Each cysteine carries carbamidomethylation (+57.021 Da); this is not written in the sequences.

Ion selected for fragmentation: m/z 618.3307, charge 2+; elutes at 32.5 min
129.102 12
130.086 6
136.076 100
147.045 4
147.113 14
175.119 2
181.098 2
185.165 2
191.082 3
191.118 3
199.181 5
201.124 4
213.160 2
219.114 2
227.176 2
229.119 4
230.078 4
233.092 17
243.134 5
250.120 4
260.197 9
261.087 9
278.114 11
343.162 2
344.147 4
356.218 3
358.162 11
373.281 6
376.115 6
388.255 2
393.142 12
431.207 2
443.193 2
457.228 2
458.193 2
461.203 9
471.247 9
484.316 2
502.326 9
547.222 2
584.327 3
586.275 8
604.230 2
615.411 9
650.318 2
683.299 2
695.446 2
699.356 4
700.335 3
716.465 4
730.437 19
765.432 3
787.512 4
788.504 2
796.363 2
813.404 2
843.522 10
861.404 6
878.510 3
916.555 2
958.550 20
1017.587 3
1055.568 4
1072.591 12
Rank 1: YNDLDIEIIK, 99%
Modifications: none
Chemical formula: C56H90N12O19
Precursor mass error: +1.9 ppm
Intensity explained: 75%
Backbone bonds with an ion: 9 of 9
Precursor neutral mass: 1234.647 Da
Order not fixed by the main ion series: none
Fragment matches: 129.102 [y(1)-H2O+], 130.086 [y(1)-NH3+], 136.076 [immonium Y], 147.113 [y(1)+], 199.181 [int(II-CO)], 201.124 [int(DL-CO)], 227.176 [int(II)], 229.119 [int(DL)], 230.078 [int(ND)], 243.134 [int(IE)], 250.120 [a(2)+], 260.197 [y(2)+], 261.087 [b(2)-NH3+], 278.114 [b(2)+], 343.162 [int(NDL)], 344.147 [int(DLD)], 356.218 [int(IEI)], 358.162 [int(DIE)], 373.281 [y(3)+], 376.115 [b(3)-NH3+], 393.142 [b(3)+], 457.228 [int(DLDI)], 458.193 [int(NDLD)], 471.247 [int(LDIE)], 484.316 [y(4)-H2O+], 502.326 [y(4)+], 604.230 [b(5)-NH3+], 615.411 [y(5)+], 730.437 [y(6)+], 843.522 [y(7)+], 958.550 [y(8)+], 1055.568 [y(9)-NH3+], 1072.591 [y(9)+]

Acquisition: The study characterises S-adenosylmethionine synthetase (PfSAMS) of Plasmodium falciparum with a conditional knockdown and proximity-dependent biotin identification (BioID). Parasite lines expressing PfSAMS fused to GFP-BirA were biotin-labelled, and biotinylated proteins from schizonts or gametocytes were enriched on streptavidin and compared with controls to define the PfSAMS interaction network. The sample: organism: Plasmodium falciparum; strain: NF54; extract: streptavidin pull-down of biotinylated proteins; method: nanoLC-MS/MS Orbitrap Exploris 480 DDA positive mode. The protease here was trypsin. Acquired with HCD fragmentation.